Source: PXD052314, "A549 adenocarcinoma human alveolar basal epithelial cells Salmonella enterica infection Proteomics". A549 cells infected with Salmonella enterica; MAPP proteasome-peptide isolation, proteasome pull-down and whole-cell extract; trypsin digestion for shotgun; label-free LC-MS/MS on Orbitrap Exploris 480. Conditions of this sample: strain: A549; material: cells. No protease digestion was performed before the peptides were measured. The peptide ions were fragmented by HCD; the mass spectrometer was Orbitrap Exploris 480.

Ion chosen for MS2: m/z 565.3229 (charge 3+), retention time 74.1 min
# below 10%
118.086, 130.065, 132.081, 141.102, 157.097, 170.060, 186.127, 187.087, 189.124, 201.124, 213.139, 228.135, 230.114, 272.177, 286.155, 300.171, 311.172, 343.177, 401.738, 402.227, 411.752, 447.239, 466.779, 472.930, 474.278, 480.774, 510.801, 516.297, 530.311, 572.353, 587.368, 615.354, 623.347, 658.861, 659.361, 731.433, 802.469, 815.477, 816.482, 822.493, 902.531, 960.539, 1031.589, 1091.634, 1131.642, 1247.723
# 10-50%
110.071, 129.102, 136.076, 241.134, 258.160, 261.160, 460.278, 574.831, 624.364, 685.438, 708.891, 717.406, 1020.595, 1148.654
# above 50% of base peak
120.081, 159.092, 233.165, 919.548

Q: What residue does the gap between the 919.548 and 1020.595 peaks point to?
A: The gap equals 101.047 and corresponds to threonine (T), which has a residue mass of 101.048.

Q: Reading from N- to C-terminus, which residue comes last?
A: V, valine.

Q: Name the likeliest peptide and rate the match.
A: FLWVGATPHLRNLAV
Confidence: almost certain, 99%
Competing matches: nothing close

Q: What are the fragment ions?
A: H immonium at 110.071; y1 at 118.086; F immonium at 120.081; int. VG-CO at 129.102; int. VG at 157.097; W immonium at 159.092; y2 at 189.124; int. NL at 228.135; int. GAT at 230.114; a2 at 233.165; int. WV-CO at 258.160; b2 at 261.160; int. LW-CO at 272.177; int. WV at 286.155; int. LW at 300.171; int. WVG at 343.177; y7++ at 411.752; b3 at 447.239; y8++ at 460.278; y9++ at 510.801; y14+++ at 516.297; y5 at 572.353; y11++ at 574.831; y12-H2O++ at 615.354; y12++ at 624.364; y6 at 685.438; y13-NH3++ at 708.891; y13++ at 717.406; int. PHLRNL at 731.433; y7 at 822.493; y8 at 919.548; y9 at 1020.595; y10 at 1091.634; y11 at 1148.654; y12 at 1247.723